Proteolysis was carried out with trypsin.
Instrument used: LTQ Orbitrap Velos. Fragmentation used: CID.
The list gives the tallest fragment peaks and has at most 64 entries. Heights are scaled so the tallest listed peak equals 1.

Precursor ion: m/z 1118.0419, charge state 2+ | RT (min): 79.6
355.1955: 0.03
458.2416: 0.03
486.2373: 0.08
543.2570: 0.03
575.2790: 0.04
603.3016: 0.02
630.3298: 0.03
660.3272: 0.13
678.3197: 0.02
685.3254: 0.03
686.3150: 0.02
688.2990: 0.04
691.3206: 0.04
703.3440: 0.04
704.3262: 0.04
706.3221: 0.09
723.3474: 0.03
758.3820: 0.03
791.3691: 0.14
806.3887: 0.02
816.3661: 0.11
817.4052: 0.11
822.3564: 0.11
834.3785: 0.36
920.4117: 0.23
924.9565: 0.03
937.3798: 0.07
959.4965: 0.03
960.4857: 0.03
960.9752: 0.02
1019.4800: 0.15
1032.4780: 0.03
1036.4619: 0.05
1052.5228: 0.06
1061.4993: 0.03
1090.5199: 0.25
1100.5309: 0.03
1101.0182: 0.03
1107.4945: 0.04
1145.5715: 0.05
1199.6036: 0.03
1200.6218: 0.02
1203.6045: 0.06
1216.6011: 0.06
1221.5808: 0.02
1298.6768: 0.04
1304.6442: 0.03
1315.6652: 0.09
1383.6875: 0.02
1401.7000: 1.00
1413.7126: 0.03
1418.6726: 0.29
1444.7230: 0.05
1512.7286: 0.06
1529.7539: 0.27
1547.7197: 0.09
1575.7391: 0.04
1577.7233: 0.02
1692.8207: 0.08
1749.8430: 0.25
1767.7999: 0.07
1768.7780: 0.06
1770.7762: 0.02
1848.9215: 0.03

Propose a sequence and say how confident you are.
#1 MPSAVGYQPTLAVEMGGLQ(deam)ER: 95%

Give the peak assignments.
[(1401.70, "y13"), (834.38, "b8"), (1529.75, "y14"), (1090.52, "y10"), (1749.84, "y16"), (920.41, "y8"), (1019.48, "y9"), (791.37, "y7"), (660.33, "y6"), (816.37, "b8-H2O"), (706.32, "b7"), (1315.67, "b13"), (486.24, "b5"), (1692.82, "y15"), (1512.73, "y14-NH3"), (1216.60, "b12"), (1052.52, "y20++"), (1203.60, "y11"), (1145.57, "b11"), (1444.72, "b14"), (1575.74, "b15"), (575.28, "internal PSAVGY"), (924.96, "y17++"), (1304.64, "y12"), (1848.92, "y17"), (355.20, "internal PSAV"), (543.26, "b6"), (960.49, "y18++"), (1032.48, "b10"), (458.24, "a5"), (806.39, "a8"), (1383.69, "y13-H2O"), (603.30, "y5")]

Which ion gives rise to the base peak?
What appears at m/z 1401.7000 is y13, namely the last 13 residues (PTLAVEMGGLQER), charge 1+.

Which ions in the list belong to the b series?
b5, b6, b7, b8, b10, b11, b12, b13, b14 and b15.

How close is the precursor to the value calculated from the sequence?
m/z (calc) = 1118.0428; error = -0.8 ppm.